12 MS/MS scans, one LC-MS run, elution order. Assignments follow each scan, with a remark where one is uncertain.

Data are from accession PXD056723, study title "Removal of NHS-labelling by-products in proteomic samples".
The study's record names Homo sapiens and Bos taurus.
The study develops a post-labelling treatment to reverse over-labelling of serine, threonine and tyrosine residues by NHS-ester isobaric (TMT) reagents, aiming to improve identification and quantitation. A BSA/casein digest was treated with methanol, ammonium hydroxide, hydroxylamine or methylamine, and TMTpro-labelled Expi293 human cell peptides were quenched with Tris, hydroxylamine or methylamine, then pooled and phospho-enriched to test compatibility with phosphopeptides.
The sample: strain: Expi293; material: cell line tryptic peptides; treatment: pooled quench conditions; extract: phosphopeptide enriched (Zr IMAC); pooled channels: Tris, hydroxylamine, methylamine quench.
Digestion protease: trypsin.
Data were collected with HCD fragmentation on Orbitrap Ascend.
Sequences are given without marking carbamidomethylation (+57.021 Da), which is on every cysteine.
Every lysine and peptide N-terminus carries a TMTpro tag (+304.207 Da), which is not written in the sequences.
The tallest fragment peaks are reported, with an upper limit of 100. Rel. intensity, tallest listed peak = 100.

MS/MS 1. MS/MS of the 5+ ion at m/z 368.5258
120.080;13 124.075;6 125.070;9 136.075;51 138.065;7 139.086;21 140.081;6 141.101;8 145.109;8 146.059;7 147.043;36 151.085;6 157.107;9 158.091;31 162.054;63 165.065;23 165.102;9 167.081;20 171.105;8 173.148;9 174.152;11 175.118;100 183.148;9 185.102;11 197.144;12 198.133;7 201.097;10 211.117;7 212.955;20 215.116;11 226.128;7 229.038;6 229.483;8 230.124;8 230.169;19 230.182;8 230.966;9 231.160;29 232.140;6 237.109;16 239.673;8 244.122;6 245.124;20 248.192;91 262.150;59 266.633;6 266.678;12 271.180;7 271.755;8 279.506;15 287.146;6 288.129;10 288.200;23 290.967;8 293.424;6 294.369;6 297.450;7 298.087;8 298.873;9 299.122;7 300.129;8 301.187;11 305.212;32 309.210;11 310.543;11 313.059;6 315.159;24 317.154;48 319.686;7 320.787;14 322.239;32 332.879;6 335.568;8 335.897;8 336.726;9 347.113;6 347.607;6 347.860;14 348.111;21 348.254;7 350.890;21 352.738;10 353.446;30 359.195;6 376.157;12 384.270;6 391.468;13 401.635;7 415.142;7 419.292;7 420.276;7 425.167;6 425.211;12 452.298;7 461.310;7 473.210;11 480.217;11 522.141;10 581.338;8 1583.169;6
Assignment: unknown

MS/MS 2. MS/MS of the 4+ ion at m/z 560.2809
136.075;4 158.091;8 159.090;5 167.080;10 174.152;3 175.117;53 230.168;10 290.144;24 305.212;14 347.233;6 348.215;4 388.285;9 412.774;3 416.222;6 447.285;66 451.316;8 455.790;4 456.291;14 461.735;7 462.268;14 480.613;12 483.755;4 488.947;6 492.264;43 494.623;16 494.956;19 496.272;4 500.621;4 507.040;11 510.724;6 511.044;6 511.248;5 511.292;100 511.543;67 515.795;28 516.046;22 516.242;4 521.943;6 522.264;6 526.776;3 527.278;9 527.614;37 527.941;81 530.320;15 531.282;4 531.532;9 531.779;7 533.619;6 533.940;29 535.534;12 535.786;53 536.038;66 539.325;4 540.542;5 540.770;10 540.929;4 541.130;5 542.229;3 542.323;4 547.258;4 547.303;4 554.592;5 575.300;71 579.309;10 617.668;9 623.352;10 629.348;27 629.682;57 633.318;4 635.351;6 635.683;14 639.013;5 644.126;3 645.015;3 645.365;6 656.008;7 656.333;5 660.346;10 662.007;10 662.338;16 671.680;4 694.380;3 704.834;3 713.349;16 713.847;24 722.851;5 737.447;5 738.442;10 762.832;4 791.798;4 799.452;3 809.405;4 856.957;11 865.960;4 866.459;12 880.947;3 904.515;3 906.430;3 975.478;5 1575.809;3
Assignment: SKS(+79.97)PS(+79.97)PPRLTEDR [very likely] or S(+79.97)KSPS(+79.97)PPRLTEDR [long shot]
Modifications: phosphorylation on S3 and phosphorylation on S5
Elemental formula: C77[13C]14H156N22[15N]4O34P2
Intensity explained: 30%
Source protein: Apoptotic chromatin condensation inducer in the nucleus (ACIN1, Q9UKV3)
Residues: 384-396
Order not fixed by the main ion series: S1-K2, P4-S5, P6-R8, L9-E11
Fragment ions for the first candidate:
| m/z | ion |
|---|---|
| 158.091 | y1-NH3 |
| 175.117 | y1 |
| 290.144 | y2 |
| 305.212 | whole tag |
| 412.774 | b2 2+ |
| 447.285 | b3-H3PO4 2+ |
| 483.755 | y8-NH3 2+ |
| 492.264 | y8 2+ |
| 496.272 | b3 2+ |
| 526.776 | y9-H3PO4 2+ |
| 535.786 | precursor-H3PO4 4+ |
| 536.038 | precursor-H3PO4 4+ 13C |
| 575.300 | y10-H3PO4 2+ |
| 579.309 | b5-H3PO4 2+ |
| 633.318 | y5 |
| 694.380 | internal PPRLTE |

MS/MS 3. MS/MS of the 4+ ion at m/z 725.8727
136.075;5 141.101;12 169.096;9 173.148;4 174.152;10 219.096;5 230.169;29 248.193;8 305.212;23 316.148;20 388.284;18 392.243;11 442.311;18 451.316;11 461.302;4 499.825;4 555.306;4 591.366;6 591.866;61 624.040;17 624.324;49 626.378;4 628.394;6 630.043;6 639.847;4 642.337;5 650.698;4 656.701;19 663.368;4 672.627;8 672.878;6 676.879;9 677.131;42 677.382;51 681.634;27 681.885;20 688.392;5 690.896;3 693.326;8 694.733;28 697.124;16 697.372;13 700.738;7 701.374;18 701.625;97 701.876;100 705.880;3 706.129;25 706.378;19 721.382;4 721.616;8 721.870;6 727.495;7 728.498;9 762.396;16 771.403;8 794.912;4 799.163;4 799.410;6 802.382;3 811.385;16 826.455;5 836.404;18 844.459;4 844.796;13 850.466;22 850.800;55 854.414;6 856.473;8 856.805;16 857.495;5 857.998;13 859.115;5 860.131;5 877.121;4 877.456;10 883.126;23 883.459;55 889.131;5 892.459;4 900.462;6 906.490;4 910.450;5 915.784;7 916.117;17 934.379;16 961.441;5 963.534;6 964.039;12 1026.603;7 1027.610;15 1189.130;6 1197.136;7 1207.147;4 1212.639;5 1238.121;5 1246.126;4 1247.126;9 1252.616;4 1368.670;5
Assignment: no reliable match

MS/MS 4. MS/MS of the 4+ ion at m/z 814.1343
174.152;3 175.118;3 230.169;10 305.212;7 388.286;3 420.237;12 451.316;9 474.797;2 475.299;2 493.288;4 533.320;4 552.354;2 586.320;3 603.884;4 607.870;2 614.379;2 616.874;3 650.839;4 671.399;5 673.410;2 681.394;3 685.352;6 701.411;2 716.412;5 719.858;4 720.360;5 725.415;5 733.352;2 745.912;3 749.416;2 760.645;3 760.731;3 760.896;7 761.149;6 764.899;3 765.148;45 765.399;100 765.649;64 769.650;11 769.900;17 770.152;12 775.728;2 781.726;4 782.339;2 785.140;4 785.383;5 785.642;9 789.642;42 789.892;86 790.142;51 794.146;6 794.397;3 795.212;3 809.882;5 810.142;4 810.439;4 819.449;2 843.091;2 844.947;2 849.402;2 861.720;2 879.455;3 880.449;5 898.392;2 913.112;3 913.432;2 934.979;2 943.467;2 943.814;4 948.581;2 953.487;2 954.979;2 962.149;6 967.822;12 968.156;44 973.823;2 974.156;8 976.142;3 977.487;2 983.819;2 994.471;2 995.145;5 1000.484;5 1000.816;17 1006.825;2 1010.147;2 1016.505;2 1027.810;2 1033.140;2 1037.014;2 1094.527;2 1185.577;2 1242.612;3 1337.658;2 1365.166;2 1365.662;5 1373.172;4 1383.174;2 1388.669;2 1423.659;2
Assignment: DLPAQRGEES(+79.97)S(+79.97)EEEEKGYK [very likely]
Modifications: phosphorylation on S10 and phosphorylation on S11
Elemental formula: C114[13C]21H218N28[15N]6O53P2
Intensity explained: 33%
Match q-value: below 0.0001
Source protein: HIRA-interacting protein 3 (HIRIP3, Q9BW71)
Residues: 150-168
Order not fixed by the main ion series: P3-A4, Q5-R6, G7-E8
Fragment ions:
| m/z | ion |
|---|---|
| 305.212 | whole tag |
| 420.237 | b1 |
| 451.316 | y1 |
| 493.288 | b6 2+ |
| 533.320 | b2 |
| 552.354 | y4 2+ |
| 586.320 | b8 2+ |
| 607.870 | y5-H2O 2+ |
| 614.379 | y2 |
| 616.874 | y5 2+ |
| 650.839 | b9 2+ |
| 671.399 | y3 |
| 681.394 | y6 2+ |
| 685.352 | b10-H3PO4 2+ |
| 701.411 | b4 |
| 745.912 | y7 2+ |
| 789.642 | precursor-H3PO4 4+ |
| 789.892 | precursor-H3PO4 4+ 13C |
| 790.142 | precursor-H3PO4 4+ 13C2 |
| 809.882 | precursor-NH3 4+ |
| 810.439 | y8 2+ |
| 844.947 | y9-H3PO4 2+ |
| 861.720 | b16 3+ |

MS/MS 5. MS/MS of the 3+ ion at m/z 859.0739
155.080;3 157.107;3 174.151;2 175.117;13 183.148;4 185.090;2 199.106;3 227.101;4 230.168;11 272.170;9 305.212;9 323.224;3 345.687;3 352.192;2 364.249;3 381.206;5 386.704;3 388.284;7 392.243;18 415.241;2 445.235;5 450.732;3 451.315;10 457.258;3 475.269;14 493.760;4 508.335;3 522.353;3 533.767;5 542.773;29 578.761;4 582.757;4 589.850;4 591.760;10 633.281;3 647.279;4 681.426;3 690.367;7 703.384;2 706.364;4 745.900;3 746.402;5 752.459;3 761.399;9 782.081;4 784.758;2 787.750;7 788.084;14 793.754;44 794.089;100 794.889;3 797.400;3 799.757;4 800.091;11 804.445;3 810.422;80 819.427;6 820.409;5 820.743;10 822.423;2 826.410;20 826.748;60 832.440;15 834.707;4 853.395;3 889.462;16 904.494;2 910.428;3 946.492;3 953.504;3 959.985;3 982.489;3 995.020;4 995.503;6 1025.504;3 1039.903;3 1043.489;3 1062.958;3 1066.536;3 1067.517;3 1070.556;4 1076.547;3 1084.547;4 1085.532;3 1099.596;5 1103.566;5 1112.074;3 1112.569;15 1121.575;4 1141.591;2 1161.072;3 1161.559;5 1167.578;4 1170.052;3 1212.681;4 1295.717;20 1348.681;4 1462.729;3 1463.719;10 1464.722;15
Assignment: SPSGGAAGPLLT(+79.97)PSQS(+79.97)LDGSRR [very likely]
Modifications: phosphorylation on T12 and phosphorylation on S16
Elemental formula: C95[13C]7H174N30[15N]2O41P2
Intensity explained: 28%
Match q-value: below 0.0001
Order not fixed by the main ion series: P2-G5, P9-L10, P13-S16, L17-D18, G19-R21
Fragment ions:
| m/z | ion |
|---|---|
| 157.107 | y1-H2O |
| 175.117 | y1 |
| 305.212 | whole tag |
| 352.192 | y6 2+ |
| 364.249 | a1 |
| 386.704 | y7-H3PO4 2+ |
| 392.243 | b1 |
| 450.732 | y8-H3PO4 2+ |
| 457.258 | y4-H2O |
| 475.269 | y4 |
| 542.773 | y10-H3PO4 2+ |
| 582.757 | y10-H2O 2+ |
| 591.760 | y10 2+ |
| 633.281 | y11-H3PO4 2+ |
| 690.367 | b5 |
| 703.384 | y6 |
| 761.399 | b6 |
| 794.889 | y14-H3PO4 2+ |
| 804.445 | a7 |
| 826.410 | precursor-H3PO4 3+ |
| 832.440 | b7 |
| 853.395 | precursor-NH3 3+ |
| 889.462 | b8 |
| 1043.489 | y21-H3PO4 2+ |
| 1084.547 | y10-H3PO4 |
| 1099.596 | b10 |
| 1212.681 | b11 |
| 1295.717 | b12-H3PO4 |

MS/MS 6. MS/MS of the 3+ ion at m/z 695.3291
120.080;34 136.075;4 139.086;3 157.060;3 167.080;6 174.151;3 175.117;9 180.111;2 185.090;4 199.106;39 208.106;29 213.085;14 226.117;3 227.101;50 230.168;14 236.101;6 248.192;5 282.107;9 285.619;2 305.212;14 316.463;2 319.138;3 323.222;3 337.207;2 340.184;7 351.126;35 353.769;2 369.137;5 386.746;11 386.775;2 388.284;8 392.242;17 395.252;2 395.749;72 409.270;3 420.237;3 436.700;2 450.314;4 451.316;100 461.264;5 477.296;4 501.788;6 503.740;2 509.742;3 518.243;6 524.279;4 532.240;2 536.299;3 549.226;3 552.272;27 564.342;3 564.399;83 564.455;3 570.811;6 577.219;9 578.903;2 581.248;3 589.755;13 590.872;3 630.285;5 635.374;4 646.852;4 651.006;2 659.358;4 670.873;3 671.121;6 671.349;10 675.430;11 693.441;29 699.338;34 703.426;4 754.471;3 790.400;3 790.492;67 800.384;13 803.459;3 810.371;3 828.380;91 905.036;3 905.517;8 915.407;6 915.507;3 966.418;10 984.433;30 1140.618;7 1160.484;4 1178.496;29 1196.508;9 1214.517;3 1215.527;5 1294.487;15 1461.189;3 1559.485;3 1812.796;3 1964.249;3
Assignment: SCFESS(+79.97)PDPELK [near certain]
Modifications: phosphorylation on S6
Elemental formula: C75[13C]14H141N16[15N]4O32PS
Intensity explained: 69%
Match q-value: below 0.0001
Source protein: Serine/arginine repetitive matrix protein 2 (SRRM2, Q9UQ35)
Residues: 871-882
Order not fixed by the main ion series: none
Fragment ions:
| m/z | ion |
|---|---|
| 120.080 | immonium F |
| 185.090 | internal PD-CO |
| 199.106 | internal PE-CO |
| 213.085 | internal PD |
| 227.101 | internal PE |
| 305.212 | whole tag |
| 340.184 | internal PEL |
| 386.746 | y4-H2O 2+ |
| 392.242 | b1 |
| 395.749 | y4 2+ |
| 451.316 | y1 |
| 501.788 | y6 2+ |
| 524.279 | a2 |
| 536.299 | y7-H3PO4 2+ |
| 552.272 | b2 |
| 564.399 | y2 |
| 671.349 | a3 |
| 675.430 | y3-H2O |
| 693.441 | y3 |
| 699.338 | b3 |
| 790.492 | y4 |
| 800.384 | a4 |
| 810.371 | b4-H2O |
| 828.380 | b4 |
| 905.517 | y5 |
| 915.407 | b5 |
| 984.433 | b6-H3PO4 |
| 1196.508 | b8-H3PO4 |
| 1294.487 | b8 |

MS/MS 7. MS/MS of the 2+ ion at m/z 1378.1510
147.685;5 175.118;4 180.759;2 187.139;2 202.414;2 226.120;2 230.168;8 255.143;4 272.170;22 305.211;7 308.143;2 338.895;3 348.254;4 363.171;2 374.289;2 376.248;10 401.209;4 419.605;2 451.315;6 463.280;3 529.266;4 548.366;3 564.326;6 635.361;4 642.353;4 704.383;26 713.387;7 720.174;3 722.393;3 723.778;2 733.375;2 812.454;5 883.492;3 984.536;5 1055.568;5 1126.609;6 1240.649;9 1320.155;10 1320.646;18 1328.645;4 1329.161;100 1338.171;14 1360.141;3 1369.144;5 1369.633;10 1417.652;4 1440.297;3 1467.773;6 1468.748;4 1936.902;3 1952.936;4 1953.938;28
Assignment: ASTAS(+79.97)PCNNNINAATAVALQEPR via the M+1 peak [very likely]
Modifications: phosphorylation on S5
Elemental formula: C104[13C]7H186N33[15N]2O42PS
Intensity explained: 45%
Order not fixed by the main ion series: P6-N9, N10-I11
Fragment ions:
| m/z | ion |
|---|---|
| 175.118 | y1 |
| 255.143 | y2-NH3 |
| 272.170 | y2 |
| 305.211 | whole tag |
| 348.254 | a1 |
| 376.248 | b1 |
| 401.209 | y3 |
| 463.280 | b2 |
| 529.266 | y4 |
| 564.326 | b3 |
| 635.361 | b4 |
| 642.353 | y5 |
| 704.383 | b5-H3PO4 |
| 713.387 | y6 |
| 812.454 | y7 |
| 883.492 | y8 |
| 984.536 | y9 |
| 1055.568 | y10 |
| 1126.609 | y11 |
| 1240.649 | y12 |
| 1369.144 | precursor-NH3 2+ |
| 1467.773 | y14 |
| 1952.936 | y18 |
| 1953.938 | y18 13C |

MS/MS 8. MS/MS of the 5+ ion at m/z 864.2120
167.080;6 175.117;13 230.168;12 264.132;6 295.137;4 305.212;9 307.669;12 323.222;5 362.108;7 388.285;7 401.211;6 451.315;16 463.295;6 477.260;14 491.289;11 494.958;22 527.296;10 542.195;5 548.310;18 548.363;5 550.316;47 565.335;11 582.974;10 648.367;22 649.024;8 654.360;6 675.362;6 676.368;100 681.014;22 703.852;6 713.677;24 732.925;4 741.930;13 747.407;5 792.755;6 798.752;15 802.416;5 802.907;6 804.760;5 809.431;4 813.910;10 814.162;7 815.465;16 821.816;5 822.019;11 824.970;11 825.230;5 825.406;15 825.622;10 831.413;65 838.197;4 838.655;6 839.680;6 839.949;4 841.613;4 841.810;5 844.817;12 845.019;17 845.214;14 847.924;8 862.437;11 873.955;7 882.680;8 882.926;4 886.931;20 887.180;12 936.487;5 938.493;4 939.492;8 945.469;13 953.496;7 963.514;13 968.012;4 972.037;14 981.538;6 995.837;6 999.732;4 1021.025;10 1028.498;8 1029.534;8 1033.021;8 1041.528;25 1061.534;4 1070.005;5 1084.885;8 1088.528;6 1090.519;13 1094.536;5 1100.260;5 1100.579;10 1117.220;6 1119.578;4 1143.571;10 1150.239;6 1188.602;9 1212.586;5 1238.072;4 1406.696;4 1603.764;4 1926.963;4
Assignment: not identified

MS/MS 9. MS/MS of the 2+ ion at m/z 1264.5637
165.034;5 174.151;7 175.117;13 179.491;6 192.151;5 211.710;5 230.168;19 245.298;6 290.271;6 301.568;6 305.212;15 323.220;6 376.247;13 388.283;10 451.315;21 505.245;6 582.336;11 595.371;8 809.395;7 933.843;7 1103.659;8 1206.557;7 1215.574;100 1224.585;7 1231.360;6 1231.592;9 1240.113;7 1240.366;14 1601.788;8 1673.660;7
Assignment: unknown

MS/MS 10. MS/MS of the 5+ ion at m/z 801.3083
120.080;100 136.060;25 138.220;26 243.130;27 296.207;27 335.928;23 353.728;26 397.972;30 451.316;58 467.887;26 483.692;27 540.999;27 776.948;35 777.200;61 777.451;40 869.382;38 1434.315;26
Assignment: no peptide assigned

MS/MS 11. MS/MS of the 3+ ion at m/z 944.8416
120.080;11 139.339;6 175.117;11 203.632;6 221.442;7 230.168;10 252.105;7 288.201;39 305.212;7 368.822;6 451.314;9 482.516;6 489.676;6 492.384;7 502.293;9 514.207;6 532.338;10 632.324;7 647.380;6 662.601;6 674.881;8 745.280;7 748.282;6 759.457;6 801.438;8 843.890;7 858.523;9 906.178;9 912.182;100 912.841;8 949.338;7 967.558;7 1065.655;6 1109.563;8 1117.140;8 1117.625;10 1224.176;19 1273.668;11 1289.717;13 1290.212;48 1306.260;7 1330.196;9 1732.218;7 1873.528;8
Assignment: NLNLVS(+79.97)STASIKDLADVDLR [long shot] or NLNLVSS(+79.97)TASIKDLADVDLR [long shot] or NLNLVSSTAS(+79.97)IKDLADVDLR [long shot] or NLNLVSST(+79.97)ASIKDLADVDLR [long shot]
Fragment ions for the first candidate:
| m/z | ion |
|---|---|
| 175.117 | y1 |
| 288.201 | y2 |
| 305.212 | whole tag |
| 502.293 | y4 |
| 532.338 | b2 |
| 674.881 | y9 2+ |
| 759.457 | b4 |
| 801.438 | y7 |
| 858.523 | b5 |
| 912.182 | precursor-H3PO4 3+ |
| 967.558 | b13-H3PO4 2+ |
| 1117.140 | b16-H3PO4 2+ |
| 1224.176 | b18-H3PO4 2+ |
| 1273.668 | b10-H3PO4 |

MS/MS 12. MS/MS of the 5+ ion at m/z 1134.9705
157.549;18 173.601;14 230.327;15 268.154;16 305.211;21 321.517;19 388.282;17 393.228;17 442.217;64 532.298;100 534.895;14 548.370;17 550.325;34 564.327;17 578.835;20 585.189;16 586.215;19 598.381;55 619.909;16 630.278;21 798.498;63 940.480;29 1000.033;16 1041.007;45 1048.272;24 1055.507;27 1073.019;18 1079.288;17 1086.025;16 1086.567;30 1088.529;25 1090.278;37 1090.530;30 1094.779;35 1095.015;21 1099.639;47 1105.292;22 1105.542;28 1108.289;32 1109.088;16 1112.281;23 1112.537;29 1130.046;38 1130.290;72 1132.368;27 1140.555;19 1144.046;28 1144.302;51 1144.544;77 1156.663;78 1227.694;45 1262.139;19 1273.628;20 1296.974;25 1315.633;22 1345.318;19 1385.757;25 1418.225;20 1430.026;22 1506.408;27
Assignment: no peptide assigned